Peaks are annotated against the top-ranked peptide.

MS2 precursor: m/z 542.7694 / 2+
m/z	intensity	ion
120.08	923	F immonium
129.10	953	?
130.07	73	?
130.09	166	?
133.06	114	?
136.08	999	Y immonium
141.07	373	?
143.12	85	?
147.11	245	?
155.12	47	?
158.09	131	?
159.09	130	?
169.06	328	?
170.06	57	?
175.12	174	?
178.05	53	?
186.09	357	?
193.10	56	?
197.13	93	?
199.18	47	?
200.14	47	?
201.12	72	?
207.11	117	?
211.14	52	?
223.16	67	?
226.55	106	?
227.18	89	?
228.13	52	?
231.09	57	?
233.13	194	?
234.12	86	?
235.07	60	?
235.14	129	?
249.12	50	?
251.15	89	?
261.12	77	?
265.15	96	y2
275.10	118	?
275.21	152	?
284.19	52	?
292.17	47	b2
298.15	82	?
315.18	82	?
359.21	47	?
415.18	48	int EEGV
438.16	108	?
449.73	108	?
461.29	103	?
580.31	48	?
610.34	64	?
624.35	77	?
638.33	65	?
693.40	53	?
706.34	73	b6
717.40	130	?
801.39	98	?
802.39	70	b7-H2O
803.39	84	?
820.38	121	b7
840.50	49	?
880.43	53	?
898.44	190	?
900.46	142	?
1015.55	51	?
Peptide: YKEEGVNFV
Conf.: outside chance
Measured neutral mass: 1083.524 Da

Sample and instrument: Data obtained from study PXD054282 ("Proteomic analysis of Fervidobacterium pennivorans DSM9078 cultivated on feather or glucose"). Taxonomy: Fervidobacterium pennivorans DSM 9078. Peptides were generated by digestion with trypsin. Measured on Orbitrap Exploris 480.